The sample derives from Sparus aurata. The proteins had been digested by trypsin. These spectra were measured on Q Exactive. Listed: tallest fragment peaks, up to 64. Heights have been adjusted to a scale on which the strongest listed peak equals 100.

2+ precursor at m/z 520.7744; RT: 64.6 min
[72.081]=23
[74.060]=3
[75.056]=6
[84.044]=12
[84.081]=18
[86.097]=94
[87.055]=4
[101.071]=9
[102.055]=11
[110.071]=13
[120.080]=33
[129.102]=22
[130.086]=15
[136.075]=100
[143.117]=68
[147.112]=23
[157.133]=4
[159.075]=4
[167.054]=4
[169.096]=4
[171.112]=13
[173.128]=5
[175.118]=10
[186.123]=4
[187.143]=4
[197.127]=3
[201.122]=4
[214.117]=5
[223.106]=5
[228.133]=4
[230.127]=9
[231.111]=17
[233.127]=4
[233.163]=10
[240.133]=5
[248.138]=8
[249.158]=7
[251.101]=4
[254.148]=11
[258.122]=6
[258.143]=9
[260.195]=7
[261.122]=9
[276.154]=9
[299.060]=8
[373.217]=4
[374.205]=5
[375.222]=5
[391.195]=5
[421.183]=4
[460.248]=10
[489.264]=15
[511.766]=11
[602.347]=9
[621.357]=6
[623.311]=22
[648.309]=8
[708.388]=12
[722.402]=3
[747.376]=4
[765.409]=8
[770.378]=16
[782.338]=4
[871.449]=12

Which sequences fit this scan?
QFYINVEK (secure)

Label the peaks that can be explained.
immonium V	72.081
immonium E-H2O	84.044
immonium K-NH3	84.081
immonium L/I	86.097
immonium N	87.055
a1	101.071
immonium E	102.055
immonium F	120.080
y1-H2O	129.102
y1-NH3	130.086
immonium Y	136.075
y1	147.112
NV-CO internal	186.123
NV internal	214.117
IN internal	228.133
a2	248.138
b2-H2O	258.122
y2-H2O	258.143
y2	276.154
y6-H2O 2+	374.205
y3	375.222
YIN internal	391.195
b3-H2O	421.183
y4	489.264
precursor-H2O 2+	511.766
y5	602.347
b5-H2O	648.309
b6-H2O	747.376
y6	765.409

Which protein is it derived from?
RNA helicase (LOC115589498, A0A671XIM0), residues 253 to 260.